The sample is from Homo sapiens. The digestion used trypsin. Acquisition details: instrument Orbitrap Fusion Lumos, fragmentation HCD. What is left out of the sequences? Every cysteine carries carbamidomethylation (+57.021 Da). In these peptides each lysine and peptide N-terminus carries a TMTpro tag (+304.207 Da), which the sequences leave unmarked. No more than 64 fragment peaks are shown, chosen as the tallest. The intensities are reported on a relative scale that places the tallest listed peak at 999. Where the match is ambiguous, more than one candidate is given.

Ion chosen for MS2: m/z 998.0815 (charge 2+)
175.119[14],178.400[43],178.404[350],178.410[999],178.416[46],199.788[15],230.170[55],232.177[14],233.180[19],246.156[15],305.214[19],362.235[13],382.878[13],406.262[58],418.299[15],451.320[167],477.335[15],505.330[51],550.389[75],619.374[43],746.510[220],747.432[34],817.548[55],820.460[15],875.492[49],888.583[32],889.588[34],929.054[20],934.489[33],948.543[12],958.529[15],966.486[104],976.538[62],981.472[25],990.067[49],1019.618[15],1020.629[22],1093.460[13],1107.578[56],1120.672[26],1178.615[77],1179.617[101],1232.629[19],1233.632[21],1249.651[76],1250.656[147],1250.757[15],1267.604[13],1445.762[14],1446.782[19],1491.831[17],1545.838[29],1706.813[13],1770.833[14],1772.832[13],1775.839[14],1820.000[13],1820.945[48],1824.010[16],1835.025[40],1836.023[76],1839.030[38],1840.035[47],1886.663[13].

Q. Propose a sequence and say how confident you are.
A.
#1 TVNQQTMAAPVVK (0.99)

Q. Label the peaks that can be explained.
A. cleaved tag at 305.214 | b1 at 406.262 | y1 at 451.320 | a2 at 477.335 | b2 at 505.330 | y2 at 550.389 | b3 at 619.374 | y4 at 746.510 | b4 at 747.432 | y5 at 817.548 | b5 at 875.492 | y6 at 888.583 | y6 isotope at 889.588 | a6 at 948.543 | b6-18 at 958.529 | b6 at 976.538 | y7 at 1019.618 | b7 at 1107.578 | y8 at 1120.672 | b8 at 1178.615 | b8 isotope at 1179.617 | b9-17 at 1232.629 | b9-17 isotope at 1233.632 | b9 at 1249.651 | b11 at 1445.762